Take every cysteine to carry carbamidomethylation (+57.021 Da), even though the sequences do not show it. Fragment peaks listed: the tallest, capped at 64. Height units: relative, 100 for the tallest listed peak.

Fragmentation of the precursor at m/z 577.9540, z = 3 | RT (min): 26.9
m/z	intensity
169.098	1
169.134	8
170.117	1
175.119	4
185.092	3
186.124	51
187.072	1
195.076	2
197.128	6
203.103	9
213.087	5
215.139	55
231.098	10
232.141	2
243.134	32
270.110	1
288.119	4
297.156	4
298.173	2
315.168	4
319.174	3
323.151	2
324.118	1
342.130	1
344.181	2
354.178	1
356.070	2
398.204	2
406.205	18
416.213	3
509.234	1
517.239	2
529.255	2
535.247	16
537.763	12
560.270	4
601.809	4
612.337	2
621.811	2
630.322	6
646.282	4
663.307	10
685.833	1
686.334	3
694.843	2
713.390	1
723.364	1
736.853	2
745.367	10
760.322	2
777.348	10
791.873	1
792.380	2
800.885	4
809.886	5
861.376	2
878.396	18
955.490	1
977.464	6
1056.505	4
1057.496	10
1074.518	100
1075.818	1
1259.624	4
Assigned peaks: y10 (1074.518) | a2 (215.139) | int(GK) (186.124) | b2 (243.134) | y4 (406.205) | y8 (878.396) | y5 (535.247) | y10++ (537.763) | y14++ (745.367) | int(ET) (231.098) | y6 (663.307) | y10-NH3 (1057.496) | y7 (777.348) | int(ET-CO) (203.103) | int(PV-CO) (169.134) | y9 (977.464) | int(PV) (197.128) | y12++ (630.322) | y15++ (809.886) | int(ET-H2O) (213.087) | int(EGK-H2O) (297.156) | y1 (175.119) | y11++ (601.809) | y10-H2O (1056.505) | int(TEG) (288.119) | y6-NH3 (646.282) | y15-H2O++ (800.885) | y12 (1259.624) | int(EGK) (315.168) | y3 (319.174) | int(TEGK) (416.213) | y13-NH3++ (686.334) | y10-NH3++ (529.255) | y13++ (694.843) | y8-NH3 (861.376) | y6-H2O++ (323.151) | y2 (232.141) | y5-H2O (517.239) | y14-NH3++ (736.853) | y7-NH3 (760.322) | b3 (344.181) | y12-NH3++ (621.811) | int(TEG-H2O) (270.110) | int(EG) (187.072) | y13-H2O++ (685.833)
Matches:
1. IETEGKPVTNQESSGR (0.99)
PTMs: none | Molecular formula: C70H118N22O29 | Precursor mass error: -1.9 ppm | Explained intensity: 93% | Stretches of unproven order: none

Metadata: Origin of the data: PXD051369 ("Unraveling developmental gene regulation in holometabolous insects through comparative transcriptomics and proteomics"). Derived from Bombyx mori. The protease here was trypsin. Fragmentation was carried out by HCD, with Orbitrap Exploris 480 as the instrument.